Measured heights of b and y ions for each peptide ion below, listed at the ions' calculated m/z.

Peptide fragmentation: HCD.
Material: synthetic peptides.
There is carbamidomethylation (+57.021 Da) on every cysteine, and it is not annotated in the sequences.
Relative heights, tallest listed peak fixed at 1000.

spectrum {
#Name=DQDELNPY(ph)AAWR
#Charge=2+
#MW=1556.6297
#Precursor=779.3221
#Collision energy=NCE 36
175.119=550 [y1]  244.093=300 [b2]  359.120=200 [b3]  361.198=50 [y2]  422.181=140 [y6^2]
432.235=50 [y3]  488.162=110 [b4]  503.272=50 [y4]  601.246=50 [b5]  843.355=1000 [y6]
957.398=400 [y7]  1070.482=150 [y8]  1314.551=50 [y10]
}

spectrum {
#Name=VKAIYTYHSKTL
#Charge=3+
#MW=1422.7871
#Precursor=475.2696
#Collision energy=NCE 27
132.102=60 [y1]  228.171=180 [b2]  233.150=110 [y2]  293.171=70 [y5^2]  299.208=40 [b3]
361.245=30 [y3]  374.703=30 [y6^2]  412.292=10 [b4]  425.227=40 [y7^2]  448.277=90 [y4]
488.766=30 [b8^2]  506.759=310 [y8^2]  563.301=140 [y9^2]  585.336=130 [y5]  596.330=40 [b10^2]
598.819=1000 [y10^2]  646.854=30 [b11^2]  662.867=260 [y11^2]  676.403=20 [b6]  748.399=60 [y6]
839.466=10 [b7]  849.446=100 [y7]  1012.510=180 [y8]  1125.594=10 [y9]
}

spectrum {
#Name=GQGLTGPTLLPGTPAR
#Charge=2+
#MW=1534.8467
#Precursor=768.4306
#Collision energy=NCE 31
175.119=40 [y1]  186.087=150 [b2]  243.109=330 [b3]  343.209=130 [y3]  356.193=30 [b4]
444.257=20 [y4]  457.241=50 [b5]  501.278=40 [y5]  511.803=30 [y10^2]  514.262=20 [b6]
598.331=1000 [y6]  711.415=330 [y7]  824.499=100 [y8]  825.446=30 [b9]  925.547=60 [y9]
938.531=20 [b10]  1022.599=500 [y10]  1035.583=20 [b11]  1079.621=670 [y11]  1180.668=610 [y12]
1293.753=20 [y13]  1350.774=100 [y14]
}